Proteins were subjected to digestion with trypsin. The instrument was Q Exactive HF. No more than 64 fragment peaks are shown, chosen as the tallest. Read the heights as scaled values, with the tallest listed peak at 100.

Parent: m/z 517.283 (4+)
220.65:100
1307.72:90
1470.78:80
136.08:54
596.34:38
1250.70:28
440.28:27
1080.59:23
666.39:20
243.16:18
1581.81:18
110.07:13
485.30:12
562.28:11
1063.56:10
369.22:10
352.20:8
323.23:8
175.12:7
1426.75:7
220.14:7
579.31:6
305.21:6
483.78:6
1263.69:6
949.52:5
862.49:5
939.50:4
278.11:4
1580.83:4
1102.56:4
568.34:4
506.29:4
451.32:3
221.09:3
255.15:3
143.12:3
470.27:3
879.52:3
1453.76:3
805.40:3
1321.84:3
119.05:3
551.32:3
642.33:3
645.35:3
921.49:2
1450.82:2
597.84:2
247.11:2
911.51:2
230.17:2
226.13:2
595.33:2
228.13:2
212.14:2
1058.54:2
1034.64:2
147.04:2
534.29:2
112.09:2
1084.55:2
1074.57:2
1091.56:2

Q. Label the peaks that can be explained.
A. imm. R-NH3 = 112.09; imm. Y = 136.08; y1 = 175.12; internal YG = 221.09; internal LN = 228.13; y2-NH3 = 255.15; internal YGG = 278.11; whole tag = 305.21; y3-NH3 = 352.20; y3 = 369.22; a1 = 440.28; y4 = 470.27; y9++ = 483.78; a2 = 568.34; b2-NH3 = 579.31; b2 = 596.34; y13-H2O++ = 645.35; y6 = 666.39; y8-NH3 = 862.49; y8 = 879.52; y9-NH3 = 949.52; y10-NH3 = 1063.56; y10 = 1080.59; y12 = 1250.70; y13 = 1307.72; y14-NH3 = 1453.76; y14 = 1470.78; y15-H2O = 1580.83; y15-NH3 = 1581.81

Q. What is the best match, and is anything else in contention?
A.
- (+304.21)-YQYGGLNSGRPVTPPR, probability 99%

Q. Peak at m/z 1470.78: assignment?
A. m/z 1470.78 is due to y14, that is, the last 14 residues (YGGLNSGRPVTPPR), charge 1+.

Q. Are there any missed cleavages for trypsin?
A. There are none.

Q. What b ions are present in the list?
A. b2.

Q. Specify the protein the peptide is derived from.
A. Serine/threonine-protein phosphatase PP1-beta catalytic subunit (Ppp1cb, P62142), residues 304 to 319 (not unique: other genes encoding it, 1).